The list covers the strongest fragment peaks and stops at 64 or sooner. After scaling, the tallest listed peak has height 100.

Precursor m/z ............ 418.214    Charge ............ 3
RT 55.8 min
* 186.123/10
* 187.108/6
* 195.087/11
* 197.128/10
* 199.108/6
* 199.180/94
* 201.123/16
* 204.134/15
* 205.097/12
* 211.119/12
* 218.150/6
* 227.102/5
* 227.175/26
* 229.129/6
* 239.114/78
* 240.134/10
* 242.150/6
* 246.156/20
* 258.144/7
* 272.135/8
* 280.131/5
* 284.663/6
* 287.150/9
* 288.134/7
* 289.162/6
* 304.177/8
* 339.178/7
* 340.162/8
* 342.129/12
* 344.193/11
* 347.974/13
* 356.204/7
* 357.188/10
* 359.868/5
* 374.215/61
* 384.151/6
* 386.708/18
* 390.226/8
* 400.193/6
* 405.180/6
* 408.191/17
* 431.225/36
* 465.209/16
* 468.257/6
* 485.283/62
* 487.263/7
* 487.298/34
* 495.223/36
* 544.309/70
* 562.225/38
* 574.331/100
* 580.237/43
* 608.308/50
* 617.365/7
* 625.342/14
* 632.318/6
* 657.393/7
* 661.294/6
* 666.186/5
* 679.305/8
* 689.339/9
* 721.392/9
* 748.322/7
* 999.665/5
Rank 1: HTPEDVSLQAR (very high, 99%)
Modifications: none
Theoretical neutral mass: 1251.6208 Da
Matched intensity: 39%
Bonds covered: 7 of 10
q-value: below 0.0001
Protein match: UvrABC system protein A (uvrA2, Q8KF05)
Observed mass: 1251.620 Da
Order not fixed by the main ion series: H1-T2, P3-E4, A10-R11
Ions assigned: {"a2": 211.119, "y2-NH3": 229.129, "b2": 239.114, "y2": 246.156, "PED internal": 342.129, "y3-H2O": 356.204, "y3-NH3": 357.188, "y3": 374.215, "b4": 465.209, "y4": 487.298, "b5-H2O": 562.225, "y5": 574.331, "b5": 580.237, "b6-H2O": 661.294, "b6": 679.305, "b7-H2O": 748.322}
Likely interfering peptide: IIISGM(+15.99)GK (2+, m/z 417.74): y2 204.134, b2 227.175, y4 408.191, y5 495.223, y6 608.308, y7 721.392

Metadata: This one is from Chlorobaculum tepidum TLS. Sample details: material: whole cell lysate; time: 20 hours post incubation. Proteins were subjected to digestion with trypsin. Note that fragmentation was by HCD.